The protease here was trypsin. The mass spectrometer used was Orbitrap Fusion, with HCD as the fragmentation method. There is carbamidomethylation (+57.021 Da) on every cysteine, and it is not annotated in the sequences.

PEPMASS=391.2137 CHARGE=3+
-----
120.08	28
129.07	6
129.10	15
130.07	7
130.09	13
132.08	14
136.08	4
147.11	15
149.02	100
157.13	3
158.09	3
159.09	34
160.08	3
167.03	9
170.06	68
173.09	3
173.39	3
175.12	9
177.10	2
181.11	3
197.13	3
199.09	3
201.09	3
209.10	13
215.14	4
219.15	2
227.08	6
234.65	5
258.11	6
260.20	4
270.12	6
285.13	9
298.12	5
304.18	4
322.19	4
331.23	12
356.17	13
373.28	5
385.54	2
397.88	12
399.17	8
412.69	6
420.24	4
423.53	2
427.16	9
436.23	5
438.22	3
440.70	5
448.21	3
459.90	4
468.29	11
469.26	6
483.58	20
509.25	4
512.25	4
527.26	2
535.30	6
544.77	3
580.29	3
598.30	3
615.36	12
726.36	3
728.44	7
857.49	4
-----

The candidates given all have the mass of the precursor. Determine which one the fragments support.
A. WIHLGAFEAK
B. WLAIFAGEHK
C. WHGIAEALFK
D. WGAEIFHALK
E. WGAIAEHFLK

Choose D, WGAEIFHALK. Matched b and y ions stand at 2 for A, 1 for B, 2 for C, 8 for D and 3 for E.

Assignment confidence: 99%
What each peak is:
159.09	immonium W
120.08	immonium F
129.10	y1-18
147.11	y1
130.09	y1-17
356.17	int. FHA
615.36	y5
331.23	y3
468.29	y4
728.44	y6
258.11	int. GAE
469.26	int. IFHA
234.65	y4^2
420.24	y7-18^2
857.49	y7
260.20	y2
322.19	int. HAL
385.54	precursor-17^3
527.26	int. EIFH